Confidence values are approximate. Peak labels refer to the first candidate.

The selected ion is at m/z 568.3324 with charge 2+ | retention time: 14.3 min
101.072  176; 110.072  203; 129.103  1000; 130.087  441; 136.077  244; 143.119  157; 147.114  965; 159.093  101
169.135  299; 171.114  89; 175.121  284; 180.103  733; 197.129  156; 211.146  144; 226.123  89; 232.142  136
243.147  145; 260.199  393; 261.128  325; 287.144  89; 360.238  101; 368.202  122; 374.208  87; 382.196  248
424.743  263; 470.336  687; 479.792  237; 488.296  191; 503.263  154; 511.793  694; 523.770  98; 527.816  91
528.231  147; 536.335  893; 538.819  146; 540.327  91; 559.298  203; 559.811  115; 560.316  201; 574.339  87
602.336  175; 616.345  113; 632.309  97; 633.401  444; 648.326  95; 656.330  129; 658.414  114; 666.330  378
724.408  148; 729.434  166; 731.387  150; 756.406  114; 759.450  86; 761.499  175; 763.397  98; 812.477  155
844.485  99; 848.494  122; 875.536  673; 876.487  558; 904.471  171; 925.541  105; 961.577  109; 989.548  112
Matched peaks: y1 +K at 147.114, y2 +I at 260.199, y4 +PL at 470.336, y5 +Y at 633.401, y6 +K at 761.499, y7 +N at 875.536, y8++ +M(+15.99) at 511.793, b2 +LM(+15.99) at 261.128, b4 +NK at 503.263, b5 +Y at 666.330, b6++ +P at 382.196, b8 +LI at 989.548, y1-H2O at 129.103, y1-NH3 at 130.087, y8-CH4SO++ at 479.792, b2-CH4SO at 197.129, b5-CH4SO at 602.336, b5-H2O at 648.326, precursor-CH4SO++ at 536.335, precursor-NH3++ at 559.811, int(YPL) at 374.208, imm Y at 136.077
Peptide candidates:
1. LM(+15.99)NKYPLIK | confident, 99%
PTMs: oxidation on M2; Molecular formula: C53H90N12O13S; Calculated monoisotopic mass: 1134.6471 Da; Error: +2.8 ppm; Explained intensity: 56%; Source protein: Control of competence regulator ComK, YlbF/YmcA (DEACI_0144, A0A8S0W1L7); Protein positions: 75-83; Taxon: Acididesulfobacillus acetoxydans; Measured neutral mass: 1134.650 Da; Order taken from the database: none

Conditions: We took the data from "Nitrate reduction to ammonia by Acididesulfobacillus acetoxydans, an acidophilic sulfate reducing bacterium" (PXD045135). This sample is of Acididesulfobacillus acetoxydans origin. Experimental condition: strain: DSM 29876; material: cells; medium: anoxic basal medium with glycerol and yeast extract; time: mid-exponential phase; treatment: sulfate as electron acceptor (20 mM sulfate). Proteolysis: trypsin. Data were collected with HCD fragmentation on Orbitrap Exploris 480.